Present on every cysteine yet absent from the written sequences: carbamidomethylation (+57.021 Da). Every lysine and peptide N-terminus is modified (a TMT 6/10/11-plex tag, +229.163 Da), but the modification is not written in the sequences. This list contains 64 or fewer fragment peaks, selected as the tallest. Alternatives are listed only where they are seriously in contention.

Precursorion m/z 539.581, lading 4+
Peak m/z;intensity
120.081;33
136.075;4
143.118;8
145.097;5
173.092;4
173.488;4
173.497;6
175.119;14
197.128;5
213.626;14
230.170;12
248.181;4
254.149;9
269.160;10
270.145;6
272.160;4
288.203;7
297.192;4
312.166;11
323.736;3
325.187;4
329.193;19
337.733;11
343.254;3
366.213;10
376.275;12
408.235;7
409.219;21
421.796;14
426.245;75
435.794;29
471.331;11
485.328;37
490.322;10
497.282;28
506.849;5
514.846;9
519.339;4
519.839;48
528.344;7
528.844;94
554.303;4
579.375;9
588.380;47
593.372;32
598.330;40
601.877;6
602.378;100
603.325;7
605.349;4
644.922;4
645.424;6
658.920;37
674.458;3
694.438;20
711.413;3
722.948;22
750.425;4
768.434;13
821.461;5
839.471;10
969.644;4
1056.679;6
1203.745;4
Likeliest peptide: SKPVVSFIAGLTAPPGR (99%)
Modifications: only the fixed ones | Species: Sus scrofa | Measured neutral mass: 2154.295 Da
Fragment matches: 175.12 -> y1; 329.19 -> y3; 426.25 -> y4; 213.63 -> y4 2+; 497.28 -> y5; 598.33 -> y6; 711.41 -> y7; 768.43 -> y8; 839.47 -> y9; 674.46 -> b2; 337.73 -> b2 2+; 435.79 -> b4 2+; 969.64 -> b5; 485.33 -> b5 2+; 1056.68 -> b6; 528.84 -> b6 2+; 1203.75 -> b7; 602.38 -> b7 2+; 658.92 -> b8 2+; 694.44 -> b9 2+; 722.95 -> b10 2+; 312.17 -> y3-NH3; 408.24 -> y4-H2O; 409.22 -> y4-NH3; 750.43 -> y8-H2O; 821.46 -> y9-H2O; 519.84 -> b6-H2O 2+; 593.37 -> b7-H2O 2+; 145.10 -> TA-CO internal; 173.09 -> TA internal; 197.13 -> PV internal; 254.15 -> GLT-H2O internal; 270.15 -> TAP internal; 272.16 -> GLT internal; 120.08 -> imm. F; 230.17 -> intact tag

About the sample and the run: Taxonomy: Sus scrofa domesticus. Experimental condition: strain: Large White; material: myocardial tissue. Digestion of the proteins employed trypsin. MS2 spectra: HCD, acquired on Orbitrap Fusion.